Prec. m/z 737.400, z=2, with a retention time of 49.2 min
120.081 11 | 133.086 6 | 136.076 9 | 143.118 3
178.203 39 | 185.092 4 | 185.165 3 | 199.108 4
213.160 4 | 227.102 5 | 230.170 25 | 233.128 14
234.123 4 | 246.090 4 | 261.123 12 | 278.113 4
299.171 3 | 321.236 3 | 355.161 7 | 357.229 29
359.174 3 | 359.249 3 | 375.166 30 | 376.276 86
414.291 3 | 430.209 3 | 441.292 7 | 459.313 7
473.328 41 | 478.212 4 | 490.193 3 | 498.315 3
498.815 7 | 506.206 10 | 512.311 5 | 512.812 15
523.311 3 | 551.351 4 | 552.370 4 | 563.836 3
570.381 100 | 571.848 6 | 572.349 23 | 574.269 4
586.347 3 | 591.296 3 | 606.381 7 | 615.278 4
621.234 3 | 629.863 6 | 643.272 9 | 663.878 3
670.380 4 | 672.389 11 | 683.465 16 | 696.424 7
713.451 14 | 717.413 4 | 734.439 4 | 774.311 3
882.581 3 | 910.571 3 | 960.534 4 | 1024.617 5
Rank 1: GLDPYNMLPPK(tmt) (tentative, 50%); else anything else (tentative, 50%)
Precursor neutral mass: 1472.785 Da
Marked peaks:
y1 376.28
y2 473.33
y3 570.38
y4 683.47
y1-NH3 359.25
y3-H2O 552.37
b6-NH3 643.27
b7-NH3 774.31
a2 143.12
int NML 359.17
int PYN 375.17
int DPYN 490.19
int PYNM 506.21
imm(Y) 136.08
tag ion 230.17

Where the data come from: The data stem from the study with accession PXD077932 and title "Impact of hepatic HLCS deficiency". The sample material stems from Mus musculus. Proteolysis: trypsin. For these measurements the instrument was Orbitrap Fusion Lumos and fragmentation was done by HCD.